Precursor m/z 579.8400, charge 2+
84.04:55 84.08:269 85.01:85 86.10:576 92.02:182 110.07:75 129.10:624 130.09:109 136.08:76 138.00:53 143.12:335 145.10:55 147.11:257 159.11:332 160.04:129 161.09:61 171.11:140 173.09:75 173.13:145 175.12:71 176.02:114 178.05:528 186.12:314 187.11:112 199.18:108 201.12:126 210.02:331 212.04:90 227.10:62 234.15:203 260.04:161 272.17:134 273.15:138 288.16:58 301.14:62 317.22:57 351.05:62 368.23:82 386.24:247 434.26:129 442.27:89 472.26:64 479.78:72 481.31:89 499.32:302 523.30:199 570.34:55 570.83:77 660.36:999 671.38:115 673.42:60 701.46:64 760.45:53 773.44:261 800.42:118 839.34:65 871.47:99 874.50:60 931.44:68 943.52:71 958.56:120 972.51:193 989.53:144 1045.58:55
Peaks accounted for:
- y1, 147.11
- y2, 234.15
- y4, 434.26
- y6, 660.36
- y7, 773.44
- y9, 958.56
- y9^2+, 479.78
- y10, 1045.58
- y10^2+, 523.30
- b2, 201.12
- b4, 386.24
- b5, 499.32
- y1-H2O, 129.10
- y1-NH3, 130.09
- b4-H2O, 368.23
- b5-H2O, 481.31
- a2, 173.13
- prec-H2O^2+, 570.83
- int(GK), 186.12
- int(PE), 227.10
- int(SGK), 273.15
- int(SLS), 288.16
- Imm-E-H2O, 84.04
- Imm-K-NH3, 84.08
- Imm-L/I, 86.10
Putative IDs:
  LSGKIPESLSK: 0.99
PTMs: none | Chemical formula: C51H91N13O17 | Theoretical neutral mass: 1157.6656 Da | Intensity explained: 54% | Backbone bonds with an ion: 7 of 10 | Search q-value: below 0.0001 | Measured neutral mass: 1157.665 Da | Residues whose order the peaks leave open: G3-K4, P6-E7, S8-L9

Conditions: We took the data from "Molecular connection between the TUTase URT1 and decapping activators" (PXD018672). Derived from Arabidopsis thaliana. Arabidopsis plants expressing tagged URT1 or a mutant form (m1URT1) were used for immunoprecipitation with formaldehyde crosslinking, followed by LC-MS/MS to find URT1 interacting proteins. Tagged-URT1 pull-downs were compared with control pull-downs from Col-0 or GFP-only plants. Digestion protease: trypsin.